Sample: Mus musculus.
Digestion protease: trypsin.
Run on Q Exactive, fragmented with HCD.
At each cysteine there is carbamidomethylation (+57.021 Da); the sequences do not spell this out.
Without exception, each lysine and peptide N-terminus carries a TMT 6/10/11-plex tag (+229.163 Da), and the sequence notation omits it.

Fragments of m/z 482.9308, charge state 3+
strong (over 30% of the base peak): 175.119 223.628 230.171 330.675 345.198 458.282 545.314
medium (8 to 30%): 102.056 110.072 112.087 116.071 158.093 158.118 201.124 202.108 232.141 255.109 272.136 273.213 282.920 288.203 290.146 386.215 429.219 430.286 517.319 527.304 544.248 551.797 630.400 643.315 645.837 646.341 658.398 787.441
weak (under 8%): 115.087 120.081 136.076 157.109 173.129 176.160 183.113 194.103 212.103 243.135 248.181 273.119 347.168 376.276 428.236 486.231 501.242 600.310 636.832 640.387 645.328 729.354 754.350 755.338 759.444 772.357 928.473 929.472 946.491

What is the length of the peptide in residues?
Peptide length = 10 residues.

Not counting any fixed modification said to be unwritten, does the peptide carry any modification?
No, none to report.

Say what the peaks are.
175.119  y1
290.146  y2
223.628  y3 2+
330.675  y5 2+
551.797  y9 2+
345.198  b1
458.282  b2
545.314  b3
658.398  b4
787.441  b5
636.832  b9 2+
157.109  y1-H2O
158.093  y1-NH3
272.136  y2-H2O
273.119  y2-NH3
428.236  y3-H2O
429.219  y3-NH3
544.248  y4-NH3
643.315  y5-NH3
772.357  y6-NH3
527.304  b3-H2O
640.387  b4-H2O
430.286  a2
517.319  a3
630.400  a4
759.444  a5
173.129  int. LS-CO
183.113  int. LS-H2O
201.124  int. LS
243.135  int. LE
486.231  int. VDRD
102.056  immonium E
112.087  immonium R-NH3
230.171  intact tag

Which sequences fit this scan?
{"DLSLEVDRDR": "99%"}